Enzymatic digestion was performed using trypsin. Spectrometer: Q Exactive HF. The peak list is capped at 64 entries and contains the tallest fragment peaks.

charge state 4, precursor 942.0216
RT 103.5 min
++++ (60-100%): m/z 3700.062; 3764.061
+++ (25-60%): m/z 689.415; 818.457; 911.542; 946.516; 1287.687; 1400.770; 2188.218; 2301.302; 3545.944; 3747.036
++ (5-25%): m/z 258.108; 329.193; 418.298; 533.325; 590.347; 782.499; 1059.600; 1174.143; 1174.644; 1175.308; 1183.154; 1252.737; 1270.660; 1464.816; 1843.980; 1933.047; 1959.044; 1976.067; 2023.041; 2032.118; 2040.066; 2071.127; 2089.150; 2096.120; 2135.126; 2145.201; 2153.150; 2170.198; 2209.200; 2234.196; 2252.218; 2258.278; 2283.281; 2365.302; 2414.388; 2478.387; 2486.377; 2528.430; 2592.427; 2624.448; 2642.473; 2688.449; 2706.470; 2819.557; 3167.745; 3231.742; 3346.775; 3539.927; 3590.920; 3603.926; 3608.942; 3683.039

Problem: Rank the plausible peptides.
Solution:
1. [TMTpro]-IDGVEQLNNILVIGM[Oxidation]TNRPDLIDEALLRPGR | 99%

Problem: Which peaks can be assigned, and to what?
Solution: [(329.193, "y(3)"), (782.499, "y(7)"), (911.542, "y(8)"), (1252.737, "y(11)"), (1464.816, "y(13)"), (2040.066, "y(18)"), (2153.150, "y(19)"), (2252.218, "y(20)"), (2365.302, "y(21)"), (1183.154, "y(21)(2+)"), (2478.387, "y(22)"), (2592.427, "y(23)"), (2706.470, "y(24)"), (2819.557, "y(25)"), (418.298, "b(1)"), (533.325, "b(2)"), (590.347, "b(3)"), (689.415, "b(4)"), (818.457, "b(5)"), (946.516, "b(6)"), (1059.600, "b(7)"), (1287.687, "b(9)"), (1400.770, "b(10)"), (1976.067, "y(18)-64"), (2023.041, "y(18)-17"), (2089.150, "y(19)-64"), (2135.126, "y(19)-18"), (2188.218, "y(20)-64"), (2234.196, "y(20)-18"), (2301.302, "y(21)-64"), (1174.143, "y(21)-18(2+)"), (1174.644, "y(21)-17(2+)"), (2414.388, "y(22)-64"), (2528.430, "y(23)-64"), (2642.473, "y(24)-64"), (2688.449, "y(24)-18"), (1270.660, "b(9)-17"), (258.108, "int(EQ)")]

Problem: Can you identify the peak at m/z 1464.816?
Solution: m/z 1464.816: y(13), the last 13 residues (PDLIDEALLRPGR), charge 1+.